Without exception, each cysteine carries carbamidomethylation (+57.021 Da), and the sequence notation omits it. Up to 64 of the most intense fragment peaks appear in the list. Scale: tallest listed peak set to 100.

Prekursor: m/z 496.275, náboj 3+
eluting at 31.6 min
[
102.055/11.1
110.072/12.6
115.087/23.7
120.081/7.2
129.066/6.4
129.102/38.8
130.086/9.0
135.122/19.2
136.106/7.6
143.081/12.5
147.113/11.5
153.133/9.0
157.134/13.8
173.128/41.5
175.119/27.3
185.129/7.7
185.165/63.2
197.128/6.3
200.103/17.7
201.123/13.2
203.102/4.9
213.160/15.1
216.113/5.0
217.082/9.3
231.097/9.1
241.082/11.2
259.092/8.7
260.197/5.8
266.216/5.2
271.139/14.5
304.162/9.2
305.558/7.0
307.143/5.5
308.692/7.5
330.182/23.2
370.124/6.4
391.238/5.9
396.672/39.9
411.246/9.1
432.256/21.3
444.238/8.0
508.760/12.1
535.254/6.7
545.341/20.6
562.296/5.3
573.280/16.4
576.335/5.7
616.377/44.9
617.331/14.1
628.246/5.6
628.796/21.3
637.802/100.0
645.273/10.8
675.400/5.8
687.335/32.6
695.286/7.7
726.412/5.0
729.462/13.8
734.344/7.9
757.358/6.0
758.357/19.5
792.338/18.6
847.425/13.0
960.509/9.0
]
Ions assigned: y1 +R at 175.119; y2 +E at 304.162; y3 +K at 432.256; y4 +L at 545.341; y5 +A at 616.377; y5²⁺ at 308.692; y6 +I at 729.462; b5 at 645.273; b6 +L at 758.357; b5-NH3 at 628.246; imm. E at 102.055
Candidates:
  KEEEELIALKER (confidence 0.99)
Modifications: none; Calculated mass: 1485.8039 Da; Matched intensity: 19%

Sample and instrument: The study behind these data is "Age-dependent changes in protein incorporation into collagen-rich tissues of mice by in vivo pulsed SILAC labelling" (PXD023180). Organism: Mus musculus. Sample conditions: treatment: pulsed SILAC heavy lysine diet. Proteins were proteolysed with trypsin. The data were collected using HCD fragmentation.